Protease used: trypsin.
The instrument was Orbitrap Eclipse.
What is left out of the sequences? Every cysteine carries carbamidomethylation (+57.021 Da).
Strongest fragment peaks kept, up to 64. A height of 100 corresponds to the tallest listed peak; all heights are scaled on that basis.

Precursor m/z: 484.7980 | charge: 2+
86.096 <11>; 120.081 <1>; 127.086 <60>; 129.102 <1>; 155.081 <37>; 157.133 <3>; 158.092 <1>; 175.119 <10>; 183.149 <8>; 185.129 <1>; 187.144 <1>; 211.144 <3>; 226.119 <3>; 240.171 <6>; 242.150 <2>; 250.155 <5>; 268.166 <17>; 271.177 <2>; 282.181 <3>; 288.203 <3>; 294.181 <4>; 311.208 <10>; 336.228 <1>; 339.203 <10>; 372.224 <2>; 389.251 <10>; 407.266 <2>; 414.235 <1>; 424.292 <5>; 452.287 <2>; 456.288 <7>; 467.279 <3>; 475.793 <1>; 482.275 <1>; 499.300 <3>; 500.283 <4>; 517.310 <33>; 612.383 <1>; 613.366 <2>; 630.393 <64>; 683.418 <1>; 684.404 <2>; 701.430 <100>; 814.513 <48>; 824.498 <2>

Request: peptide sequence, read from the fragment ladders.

Precursor (2+) at m/z 484.7980: neutral mass 967.581 Da.

The y series is read from the C-terminus and starts from water plus a proton (19.018):
y1 175.119: +156.101 = R
y2 288.203: +113.084 = L/I
y3 389.251: +101.048 = T
y4 517.310: +128.059 = Q
y5 630.393: +113.083 = L/I
y6 701.430: +71.037 = A
y7 814.513: +113.083 = L/I
Final y -> MH+: 154.08 = a gap (could be G + P, in either order)

Reading from the N-terminal end, the b series starts at a proton (1.007):
b2 155.081: +154.074 = a gap (could be G + P, in either order)
b3 268.166: +113.085 = L/I
b4 339.203: +71.037 = A
b5 452.287: +113.084 = L/I

So far the sequence reads <gap 154.074>LALQTLR, with masses in place of the unread parts. Mass does not tell L from I, so L stands for either.

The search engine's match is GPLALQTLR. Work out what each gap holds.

154.074 = GP (calculated 154.074)
Whole peptide: calculated 967.581 Da, measured 967.581.

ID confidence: 99%
Peak annotations:
y1 175.119
y2 288.203
y3 389.251
y4 517.310
y5 630.393
y6 701.430
y7 814.513
y8^2 456.288
b2 155.081
b3 268.166
b4 339.203
b5 452.287
y1-17 158.092
y2-17 271.177
y3-17 372.224
y4-18 499.300
y4-17 500.283
y5-18 612.383
y5-17 613.366
y6-18 683.418
y6-17 684.404
b3-18 250.155
a2 127.086
a3 240.171
a4 311.208
a5 424.292
precursor-18^2 475.793
int. LA-28 157.133
int. PL-28 183.149
int. LA 185.129
int. PL 211.144
int. LQ 242.150
int. PLA 282.181
int. ALQT 414.235
immonium L/I 86.096